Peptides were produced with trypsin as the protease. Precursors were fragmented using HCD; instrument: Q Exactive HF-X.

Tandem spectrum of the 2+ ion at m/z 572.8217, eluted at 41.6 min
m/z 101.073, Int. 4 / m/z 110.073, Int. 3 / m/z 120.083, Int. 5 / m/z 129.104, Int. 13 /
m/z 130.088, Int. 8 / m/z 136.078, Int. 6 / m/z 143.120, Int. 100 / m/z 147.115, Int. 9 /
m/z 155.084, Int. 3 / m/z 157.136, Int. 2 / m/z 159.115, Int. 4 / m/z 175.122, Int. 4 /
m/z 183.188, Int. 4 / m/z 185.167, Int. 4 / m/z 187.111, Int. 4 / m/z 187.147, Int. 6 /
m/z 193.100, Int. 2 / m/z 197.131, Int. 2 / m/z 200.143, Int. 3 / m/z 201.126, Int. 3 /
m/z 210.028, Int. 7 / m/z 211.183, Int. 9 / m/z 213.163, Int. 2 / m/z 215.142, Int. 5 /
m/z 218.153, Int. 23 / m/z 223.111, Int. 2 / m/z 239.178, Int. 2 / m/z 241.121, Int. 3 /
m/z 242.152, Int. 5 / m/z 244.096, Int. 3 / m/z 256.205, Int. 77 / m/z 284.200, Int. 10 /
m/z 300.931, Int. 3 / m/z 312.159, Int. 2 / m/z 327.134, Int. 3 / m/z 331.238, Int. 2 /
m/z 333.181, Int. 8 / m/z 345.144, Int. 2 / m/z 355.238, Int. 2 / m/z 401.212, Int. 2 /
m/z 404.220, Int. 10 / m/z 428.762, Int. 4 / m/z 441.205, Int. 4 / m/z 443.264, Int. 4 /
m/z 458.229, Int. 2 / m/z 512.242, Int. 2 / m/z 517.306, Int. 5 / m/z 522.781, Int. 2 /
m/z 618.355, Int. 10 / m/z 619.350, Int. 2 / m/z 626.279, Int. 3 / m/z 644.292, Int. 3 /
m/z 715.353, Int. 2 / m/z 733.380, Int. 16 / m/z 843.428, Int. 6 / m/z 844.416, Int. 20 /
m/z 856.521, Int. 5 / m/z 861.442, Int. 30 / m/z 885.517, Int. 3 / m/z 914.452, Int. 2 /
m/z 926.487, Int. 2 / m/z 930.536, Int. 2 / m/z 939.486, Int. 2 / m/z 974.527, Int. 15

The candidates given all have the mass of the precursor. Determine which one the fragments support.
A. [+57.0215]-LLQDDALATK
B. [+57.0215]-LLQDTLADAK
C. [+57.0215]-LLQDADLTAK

B

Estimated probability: 0.85
Fragment ions: a1+ 143.12; a2+ 256.21; y8+ 861.44; y2+ 218.15; y8-NH3+ 844.42; y7+ 733.38; y9+ 974.53; y1-H2O+ 129.10; y4+ 404.22; y6+ 618.36; b2+ 284.20; y1+ 147.12; y3+ 333.18; y1-NH3+ 130.09; TL-CO internal 187.15; y8-H2O+ 843.43; y5+ 517.31; LQ internal 242.15; TL internal 215.14; immonium Q 101.07; y2-H2O+ 200.14; y2-NH3+ 201.13; QD internal 244.10; QDT-H2O internal 327.13; QDT internal 345.14; LQDT internal 458.23; TL-H2O internal 197.13; DTLA internal 401.21